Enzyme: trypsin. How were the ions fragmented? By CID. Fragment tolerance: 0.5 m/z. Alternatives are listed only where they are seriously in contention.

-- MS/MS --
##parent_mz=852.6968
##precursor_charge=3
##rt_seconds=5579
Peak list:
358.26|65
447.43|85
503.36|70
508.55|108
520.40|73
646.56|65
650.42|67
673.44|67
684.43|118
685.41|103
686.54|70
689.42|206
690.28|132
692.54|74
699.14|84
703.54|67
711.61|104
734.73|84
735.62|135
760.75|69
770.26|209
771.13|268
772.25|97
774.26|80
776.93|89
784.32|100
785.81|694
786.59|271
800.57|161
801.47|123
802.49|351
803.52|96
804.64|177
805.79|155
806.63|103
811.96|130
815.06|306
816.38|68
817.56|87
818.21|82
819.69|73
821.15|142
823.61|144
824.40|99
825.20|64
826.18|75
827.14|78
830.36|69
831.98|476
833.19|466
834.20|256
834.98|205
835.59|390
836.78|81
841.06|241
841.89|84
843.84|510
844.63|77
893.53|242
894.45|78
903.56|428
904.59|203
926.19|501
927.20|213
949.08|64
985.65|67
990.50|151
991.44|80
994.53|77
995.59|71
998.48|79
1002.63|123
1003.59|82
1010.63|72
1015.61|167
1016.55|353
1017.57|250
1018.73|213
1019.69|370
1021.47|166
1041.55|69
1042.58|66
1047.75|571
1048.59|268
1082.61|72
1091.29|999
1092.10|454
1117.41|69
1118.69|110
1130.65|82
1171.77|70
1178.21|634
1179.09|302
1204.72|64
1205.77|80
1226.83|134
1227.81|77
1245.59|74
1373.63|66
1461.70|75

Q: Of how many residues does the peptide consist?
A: The peptide has 22 residues.

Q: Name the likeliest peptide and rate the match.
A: {"NSC[+71.0371]SGGEWGGEERDQPEFPFEK": "90%"}

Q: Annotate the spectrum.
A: y19 2+ 1091.29, y20 3+ 785.81, y20 2+ 1178.21, y18 2+ 1047.75, y15 2+ 926.19, y21 3+ 815.06, y7 893.53, y13 2+ 804.64, y8 1021.47, y16 2+ 990.50, y11 2+ 711.61, y7 2+ 447.43, b21 2+ 1205.77, y7 iso1 894.45, b11-H2O 1117.41, y5-NH3 650.42, b3-H2O 358.26

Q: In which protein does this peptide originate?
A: Galectin domain-containing protein (A0A8W8I6M7), residues 481 to 502 (shared; other genes: 3).